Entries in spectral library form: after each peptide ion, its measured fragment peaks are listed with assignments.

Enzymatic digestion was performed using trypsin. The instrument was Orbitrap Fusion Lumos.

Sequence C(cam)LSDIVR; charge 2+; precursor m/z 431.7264
589.33	100 <y5>
246.13	78 <a2>
387.27	34 <y3>
175.12	21 <y1>
133.04	19 <a1>
262.12	18
702.41	17 <y6>
229.10	15
502.30	12 <y4>
161.04	9
257.16	9 <y2-NH3>
155.12	8
274.19	8 <y2>
319.14	7
201.10	7
316.15	6 <int LSD>
228.12	6
274.12	6 <b2>
361.23	5
361.15	4 <b3>
234.12	4
422.72	4 <prec-H2O²⁺>
599.31	4
302.11	3
158.09	3 <y1-NH3>
116.02	3
245.09	3
129.10	3
136.07	2
572.30	2 <y5-NH3>
183.11	2 <int LS-H2O>
120.08	2
201.12	2 <int LS>
213.16	2 <int IV>
458.17	2 <b4-H2O>
178.19	2
157.06	2
174.16	2
161.02	2
168.18	2
183.15	1
115.09	1
148.26	1
200.02	1
116.07	1
114.28	1
Confidence in the match: confident, 99%

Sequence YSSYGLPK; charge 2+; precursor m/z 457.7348
136.08	100 <imm. Y>
244.17	58 <y2>
223.11	27 <a2>
664.36	20 <y6>
129.10	12 <y1-H2O>
308.12	11 <int SYG>
357.18	11
226.15	10 <y2-H2O>
178.09	9
244.09	8
443.26	8
183.11	8
358.13	8
414.27	7 <y4>
395.15	7 <int SSYG>
251.10	7 <b2>
577.33	4 <y5>
716.39	4
233.09	4 <b2-H2O>
550.26	4
229.09	4
341.11	3
767.39	3
437.17	3
470.26	3
171.11	3 <int GL>
357.25	3 <y3>
320.12	3 <b3-H2O>
119.05	3
297.16	3
480.24	3
522.25	2
169.10	2
199.11	2
504.24	2
141.10	2
733.39	2
508.24	2
205.10	2
812.41	2
490.23	2
409.17	2
472.23	2
311.17	2
329.18	2
377.14	2
698.36	2
186.12	2
302.11	1
131.12	1
120.08	1
223.77	1
199.18	1
188.07	1
153.67	1
162.25	1
109.52	1
110.07	1
101.11	1 <imm. K>
Confidence in the match: confident, 99%

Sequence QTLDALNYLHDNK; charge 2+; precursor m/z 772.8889
513.24	100 <y4>
903.43	78 <y7>
441.20	77 <b4-NH3>
1526.75	61
1202.58	60 <y10>
1087.55	51 <y9>
1016.51	50 <y8>
261.16	45 <y2>
1315.66	43 <y11>
626.33	41 <y5>
212.10	38 <b2-H2O>
789.39	36 <y6>
376.18	34 <y3>
185.09	33
512.23	33 <b5-NH3>
440.21	31 <b4-H2O>
230.11	31 <b2>
308.16	25
886.40	25 <y7-NH3>
253.09	23 <int HD>
184.11	22
202.12	20 <a2>
738.37	19
129.10	19 <y1-H2O>
140.07	19
395.19	19
496.21	19 <y4-NH3>
511.25	19 <b5-H2O>
1014.53	18 <b9-H2O>
110.07	18 <imm. H>
643.28	17
827.40	16
229.12	16 <int LD>
300.15	16 <int LDA>
1509.72	16
902.43	15 <b8-NH3>
495.23	14 <y4-H2O>
325.19	14 <b3-H2O>
942.43	14
1185.55	13 <y10-NH3>
901.44	13 <b8-H2O>
147.11	12 <y1>
999.49	12 <y8-NH3>
213.09	11 <b2-NH3>
529.25	11
101.07	11 <a1>
280.16	11
1380.65	11 <b12-H2O>
414.21	10 <int YLH>
1266.61	10 <b11-H2O>
1266.60	10
326.17	10 <b3-NH3>
307.17	9
391.20	9 <int LNY>
756.37	9
1070.53	9 <y9-NH3>
194.09	9
869.39	9
641.34	8
1297.63	8
625.31	8 <b6-NH3>
1027.48	7
187.14	7
366.18	7 <int LHD>
Confidence in the match: confident, 99%

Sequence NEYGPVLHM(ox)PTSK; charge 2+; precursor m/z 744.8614
244.09	100 <b2>
1082.56	71 <y10>
216.10	64 <a2>
1018.57	47 <y10-CH4SO>
652.34	43 <y6-CH4SO>
136.08	41 <imm. Y>
961.55	41 <y9-CH4SO>
407.15	31 <b3>
432.24	31 <y4>
234.14	30 <y2>
716.34	28 <y6>
226.08	25 <b2-H2O>
1181.64	24 <y11-CH4SO>
765.42	22 <y7-CH4SO>
651.33	19
513.27	19 <y9²⁺>
515.28	19 <y5-CH4SO>
1025.55	18 <y9>
509.79	16
579.28	16 <y5>
829.42	15 <y7>
530.31	13
181.06	12
199.07	12
882.43	11
169.13	11 <int PV-CO>
591.32	11
594.31	11 <int PVLHM(ox)>
147.11	11 <y1>
345.17	11
927.21	10
623.33	10
481.28	10
484.24	9
186.02	9
197.13	8 <int PV>
184.63	8
102.05	8 <imm. E>
150.65	7
114.03	5
102.40	5
Confidence in the match: confident, 99%

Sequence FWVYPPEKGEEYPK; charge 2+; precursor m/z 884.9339
1173.57	100 <y10>
334.15	93 <b2>
306.16	32 <a2>
930.41	28
175.09	25
433.22	25 <b3>
1076.52	23 <y9>
351.20	20
244.17	17 <y2>
931.42	14
767.35	12
316.17	11
120.08	10 <imm. F>
129.10	9 <y1-H2O>
833.37	9
136.08	8 <imm. Y>
1093.49	8
1336.63	7 <y11>
464.22	7
902.43	7
147.11	7 <y1>
722.34	6
850.43	6 <y7>
1337.66	6
159.09	5 <imm. W>
669.32	5
538.75	5
555.61	5
423.24	5
736.34	5
187.09	5
552.30	4
148.12	4
348.15	4
199.09	3
124.76	3
143.53	3
124.77	3
Confidence in the match: confident, 99%